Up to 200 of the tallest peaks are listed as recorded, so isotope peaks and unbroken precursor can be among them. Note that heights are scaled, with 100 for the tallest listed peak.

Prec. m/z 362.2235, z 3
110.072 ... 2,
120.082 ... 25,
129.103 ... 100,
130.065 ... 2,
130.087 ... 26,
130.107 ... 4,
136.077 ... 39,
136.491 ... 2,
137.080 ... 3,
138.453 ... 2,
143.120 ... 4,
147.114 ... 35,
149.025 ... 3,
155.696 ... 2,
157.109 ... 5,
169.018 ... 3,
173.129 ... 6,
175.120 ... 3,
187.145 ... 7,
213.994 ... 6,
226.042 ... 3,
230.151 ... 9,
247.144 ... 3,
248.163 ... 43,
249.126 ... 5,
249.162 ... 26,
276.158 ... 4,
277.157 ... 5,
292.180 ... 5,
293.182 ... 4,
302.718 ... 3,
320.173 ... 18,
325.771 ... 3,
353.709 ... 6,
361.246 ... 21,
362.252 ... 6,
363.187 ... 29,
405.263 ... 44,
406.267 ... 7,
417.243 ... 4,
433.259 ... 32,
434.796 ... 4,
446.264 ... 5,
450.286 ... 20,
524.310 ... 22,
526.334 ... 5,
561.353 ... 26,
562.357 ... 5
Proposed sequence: RYLKYLTK - confident
Mods: none
Precursor error: +4.2 ppm
Explained intensity: 70%
Residues the ladder does not order: R1-Y2, Y5-L6
Ion assignments: 129.103 is y1-18, 130.087 is y1-17, 130.107 is y1-18 M+1, 136.077 is Imm-Y, 137.080 is Imm-Y M+1, 147.114 is y1, 230.151 is y2-18, 248.163 is y2, 249.162 is int YL-28, 277.157 is int YL, 292.180 is a2, 320.173 is b2, 353.709 is b5-18^2, 405.263 is a3, 406.267 is a3 M+1, 433.259 is b3, 524.310 is y4, 561.353 is b4, 562.357 is b4 M+1

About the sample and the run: The sample comes from Homo sapiens. Proteins were digested with trypsin. These are HCD spectra.